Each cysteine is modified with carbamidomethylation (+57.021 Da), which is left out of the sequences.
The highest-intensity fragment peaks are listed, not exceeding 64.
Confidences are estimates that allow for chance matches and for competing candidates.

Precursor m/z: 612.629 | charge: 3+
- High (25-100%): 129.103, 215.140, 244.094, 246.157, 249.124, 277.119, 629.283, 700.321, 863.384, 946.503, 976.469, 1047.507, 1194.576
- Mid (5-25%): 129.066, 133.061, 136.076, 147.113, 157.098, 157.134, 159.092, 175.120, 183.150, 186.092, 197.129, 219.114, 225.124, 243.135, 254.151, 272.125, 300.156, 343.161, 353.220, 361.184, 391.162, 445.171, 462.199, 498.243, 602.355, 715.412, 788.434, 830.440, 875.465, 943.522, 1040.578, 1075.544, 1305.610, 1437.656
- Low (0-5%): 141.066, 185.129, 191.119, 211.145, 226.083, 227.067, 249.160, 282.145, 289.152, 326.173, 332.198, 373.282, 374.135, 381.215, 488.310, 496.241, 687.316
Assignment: ELGVDQFALYAMHDAR
Confidence in the match: near certain
Also possible: none
Molecular formula: C81H122N22O25S; Monoisotopic mass: 1834.8672 Da; Intensity explained: 68%; Cleavages seen: 13 of 15; Protein match: F420-dependent glucose-6-phosphate dehydrogenase (fgd3, A0ABY3YWT6); Residues: 301-316; Taxon: Streptomyces rimosus; Precursor neutral mass: 1834.865 Da; Stretches of unproven order: E1-L2, D5-Q6
Ions assigned:
m/z 129.103: GV-CO internal
m/z 136.076: immonium Y
m/z 157.098: GV internal
m/z 157.134: AL-CO internal
m/z 175.120: y1
m/z 185.129: AL internal
m/z 191.119: FA-CO internal
m/z 215.140: a2
m/z 219.114: FA internal
m/z 225.124: b2-H2O
m/z 243.135: b2
m/z 244.094: DQ internal
m/z 246.157: y2
m/z 272.125: GVD internal
m/z 282.145: b3-H2O
m/z 300.156: b3
m/z 332.198: FAL internal
m/z 343.161: VDQ internal
m/z 361.184: y3
m/z 381.215: b4-H2O
m/z 391.162: DQF internal
m/z 462.199: DQFA internal
m/z 496.241: b5-H2O
m/z 498.243: y4
m/z 629.283: y5
m/z 700.321: y6
m/z 863.384: y7
m/z 976.469: y8
m/z 1047.507: y9
m/z 1194.576: y10
m/z 1305.610: y11-NH3
m/z 1437.656: y12

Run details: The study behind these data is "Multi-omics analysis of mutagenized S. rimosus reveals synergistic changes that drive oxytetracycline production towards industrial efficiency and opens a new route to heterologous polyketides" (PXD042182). The sample material stems from Streptomyces rimosus subsp. rimosus. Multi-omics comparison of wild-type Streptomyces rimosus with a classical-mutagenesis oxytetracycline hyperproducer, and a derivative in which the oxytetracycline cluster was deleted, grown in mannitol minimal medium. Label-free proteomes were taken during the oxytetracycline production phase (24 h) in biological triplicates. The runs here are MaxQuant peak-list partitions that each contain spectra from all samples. Experimental condition: material: cells. The protein sample was treated with trypsin for digestion. Instrument used: Q Exactive HF. Fragment peaks have been charge-reduced to 1+ wherever their charge could be determined.